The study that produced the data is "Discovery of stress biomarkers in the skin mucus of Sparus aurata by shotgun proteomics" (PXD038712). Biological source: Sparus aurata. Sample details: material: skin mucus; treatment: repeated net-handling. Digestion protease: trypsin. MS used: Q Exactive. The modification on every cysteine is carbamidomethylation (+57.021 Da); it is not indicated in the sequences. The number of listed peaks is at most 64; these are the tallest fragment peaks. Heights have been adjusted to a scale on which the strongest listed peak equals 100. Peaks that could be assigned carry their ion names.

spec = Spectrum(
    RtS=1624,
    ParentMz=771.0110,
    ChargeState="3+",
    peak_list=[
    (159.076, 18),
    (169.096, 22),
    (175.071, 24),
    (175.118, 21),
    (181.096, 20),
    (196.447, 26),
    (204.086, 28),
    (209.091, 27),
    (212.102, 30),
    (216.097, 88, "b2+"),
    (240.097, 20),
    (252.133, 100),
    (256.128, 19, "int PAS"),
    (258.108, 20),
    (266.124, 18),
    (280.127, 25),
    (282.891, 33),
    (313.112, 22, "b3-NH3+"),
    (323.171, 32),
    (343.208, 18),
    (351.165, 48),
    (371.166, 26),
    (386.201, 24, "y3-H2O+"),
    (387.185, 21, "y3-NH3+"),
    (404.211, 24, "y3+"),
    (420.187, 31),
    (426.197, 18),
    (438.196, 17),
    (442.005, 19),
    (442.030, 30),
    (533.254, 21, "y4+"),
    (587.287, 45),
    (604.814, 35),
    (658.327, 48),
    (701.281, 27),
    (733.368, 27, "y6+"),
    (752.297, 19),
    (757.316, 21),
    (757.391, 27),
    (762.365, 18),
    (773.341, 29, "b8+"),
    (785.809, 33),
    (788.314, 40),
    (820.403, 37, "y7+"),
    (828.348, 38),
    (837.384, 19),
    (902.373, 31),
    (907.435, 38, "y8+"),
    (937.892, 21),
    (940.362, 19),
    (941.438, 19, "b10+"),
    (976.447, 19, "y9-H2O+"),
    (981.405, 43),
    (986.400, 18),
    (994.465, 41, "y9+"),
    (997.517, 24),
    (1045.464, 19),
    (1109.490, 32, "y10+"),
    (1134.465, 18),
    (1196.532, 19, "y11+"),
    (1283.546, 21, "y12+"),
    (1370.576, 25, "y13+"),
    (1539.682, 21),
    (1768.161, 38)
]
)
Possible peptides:
  SQNPSSTAPASSSDSSSSLEQEK	0.99
Elemental formula: C90H147N27O44
Calculated mass: 2310.0095 Da
Intensity explained: 29%
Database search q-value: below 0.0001
Species: Sparus aurata
Observed mass: 2310.011 Da
Residues the ladder does not order: S1-Q2, N3-A8, P9-A10, S18-L19, Q21-K23